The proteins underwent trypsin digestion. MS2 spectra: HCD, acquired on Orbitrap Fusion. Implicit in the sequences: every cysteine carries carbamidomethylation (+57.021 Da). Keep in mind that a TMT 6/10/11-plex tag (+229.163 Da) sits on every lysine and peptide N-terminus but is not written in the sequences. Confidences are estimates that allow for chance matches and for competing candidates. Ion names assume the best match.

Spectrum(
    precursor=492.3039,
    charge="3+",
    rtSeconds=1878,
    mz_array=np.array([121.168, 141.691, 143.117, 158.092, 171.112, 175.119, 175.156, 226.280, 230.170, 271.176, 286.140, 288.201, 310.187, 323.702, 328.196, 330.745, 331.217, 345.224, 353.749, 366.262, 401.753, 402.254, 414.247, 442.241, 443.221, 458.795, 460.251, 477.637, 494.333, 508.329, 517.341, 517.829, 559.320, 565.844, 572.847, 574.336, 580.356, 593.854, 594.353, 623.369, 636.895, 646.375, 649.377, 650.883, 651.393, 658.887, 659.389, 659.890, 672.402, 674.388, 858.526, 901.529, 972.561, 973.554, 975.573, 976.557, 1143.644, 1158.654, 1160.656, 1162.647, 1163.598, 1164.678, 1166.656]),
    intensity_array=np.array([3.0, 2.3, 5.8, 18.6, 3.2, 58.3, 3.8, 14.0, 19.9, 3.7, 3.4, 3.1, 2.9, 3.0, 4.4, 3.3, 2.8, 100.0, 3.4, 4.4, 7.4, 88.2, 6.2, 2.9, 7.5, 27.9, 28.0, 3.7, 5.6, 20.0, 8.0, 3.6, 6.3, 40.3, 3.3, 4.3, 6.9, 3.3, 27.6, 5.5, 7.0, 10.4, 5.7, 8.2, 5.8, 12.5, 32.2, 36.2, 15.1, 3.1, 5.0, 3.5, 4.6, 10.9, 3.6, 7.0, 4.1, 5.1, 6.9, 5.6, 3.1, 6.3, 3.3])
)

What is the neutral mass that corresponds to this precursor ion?
1473.890 Da. Working: subtract the proton mass 1.00728 from the m/z, then multiply by 3.

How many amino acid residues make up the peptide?
Length: 9 residues.

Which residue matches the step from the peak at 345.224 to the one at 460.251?
Observed 115.027, residue mass 115.027, matched to asparagine (N) with deamidation.

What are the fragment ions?
- y(1), 175.119
- y(2), 288.201
- y(3), 345.224
- y(4), 460.251
- y(5), 559.320
- y(6), 672.402
- y(8)++, 572.847
- b(1), 331.217
- b(3)++, 402.254
- b(4)++, 458.795
- b(5)++, 508.329
- b(6)++, 565.844
- b(7)++, 594.353
- y(1)-NH3, 158.092
- y(2)-NH3, 271.176
- y(3)-NH3, 328.196
- y(4)-H2O, 442.241
- y(4)-NH3, 443.221
- internal GL-CO, 143.117
- internal GL, 171.112
- internal N[+0.9840]GL, 286.140
- intact tag, 230.170

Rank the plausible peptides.
1. TKDIVN[+0.9840]GLR 99%